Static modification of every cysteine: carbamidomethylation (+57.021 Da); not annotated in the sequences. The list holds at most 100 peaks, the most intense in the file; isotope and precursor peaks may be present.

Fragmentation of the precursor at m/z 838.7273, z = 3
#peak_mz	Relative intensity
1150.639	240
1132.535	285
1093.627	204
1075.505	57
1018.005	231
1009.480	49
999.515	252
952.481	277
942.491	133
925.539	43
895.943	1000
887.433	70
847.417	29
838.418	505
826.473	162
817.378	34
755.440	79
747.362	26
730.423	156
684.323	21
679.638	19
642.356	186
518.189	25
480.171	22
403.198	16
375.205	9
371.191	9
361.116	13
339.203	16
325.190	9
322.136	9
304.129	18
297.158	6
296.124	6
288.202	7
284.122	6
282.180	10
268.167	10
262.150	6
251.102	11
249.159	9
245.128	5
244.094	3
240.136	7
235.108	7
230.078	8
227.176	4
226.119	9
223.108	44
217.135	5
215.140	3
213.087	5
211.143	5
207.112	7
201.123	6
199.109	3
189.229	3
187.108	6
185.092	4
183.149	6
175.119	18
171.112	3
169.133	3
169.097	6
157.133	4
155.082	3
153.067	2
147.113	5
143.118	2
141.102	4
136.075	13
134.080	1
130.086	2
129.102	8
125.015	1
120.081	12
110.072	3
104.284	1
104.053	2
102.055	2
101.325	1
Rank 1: unidentified

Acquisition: The sample originates from Polytomella sp. SAG 198.80. Sample details: strain: SAG 198.80; material: cells; medium: HAP medium with acetate (1 gC/L); time: exponential growth phase. Protein digestion was performed with trypsin. Acquisition was done on Q Exactive HF.